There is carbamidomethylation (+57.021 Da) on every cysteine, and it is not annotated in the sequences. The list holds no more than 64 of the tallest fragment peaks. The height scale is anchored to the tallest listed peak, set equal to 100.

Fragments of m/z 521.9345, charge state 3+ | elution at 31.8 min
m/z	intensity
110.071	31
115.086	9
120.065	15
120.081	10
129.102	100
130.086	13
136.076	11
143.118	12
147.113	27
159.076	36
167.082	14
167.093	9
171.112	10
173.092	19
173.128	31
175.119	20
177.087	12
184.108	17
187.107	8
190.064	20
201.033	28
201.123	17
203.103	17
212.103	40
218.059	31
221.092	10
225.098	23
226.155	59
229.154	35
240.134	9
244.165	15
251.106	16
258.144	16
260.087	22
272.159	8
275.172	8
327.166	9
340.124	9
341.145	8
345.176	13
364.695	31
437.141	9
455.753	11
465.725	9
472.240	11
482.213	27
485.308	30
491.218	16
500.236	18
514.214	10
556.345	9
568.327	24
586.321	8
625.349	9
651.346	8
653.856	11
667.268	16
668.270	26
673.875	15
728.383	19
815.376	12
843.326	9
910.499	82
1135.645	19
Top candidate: GCPNPKPEQAPLQK, probability 99%
PTMs: only the fixed ones; Calculated monoisotopic mass: 1562.7875 Da; Explained intensity: 34%; Bond coverage: 8 of 13; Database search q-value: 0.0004; Protein match: Semaphorin-7A (SEMA7A, A0AAA9SEK8); Species: Bos taurus; Neutral mass: 1562.782 Da; Order not fixed by the main ion series: G1-C2, P5-K6, P7-Q9, P11-L12
Peaks accounted for:
129.102: y1-H2O+
130.086: y1-NH3+
147.113: y1+
190.064: a2+
218.059: b2+
258.144: y2-NH3+
275.172: y2+
455.753: y8++
485.308: y4+
556.345: y5+
568.327: y10++
625.349: y11++
651.346: internal PKPEQA
673.875: y12++
910.499: y8+
1135.645: y10+

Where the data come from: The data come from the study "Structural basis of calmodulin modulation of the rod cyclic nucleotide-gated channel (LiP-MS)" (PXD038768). Biological source: Bos taurus. Sample conditions: material: rod outer segment membranes. Protein cleavage by trypsin. Which instrument and fragmentation? Orbitrap Exploris 480 and HCD.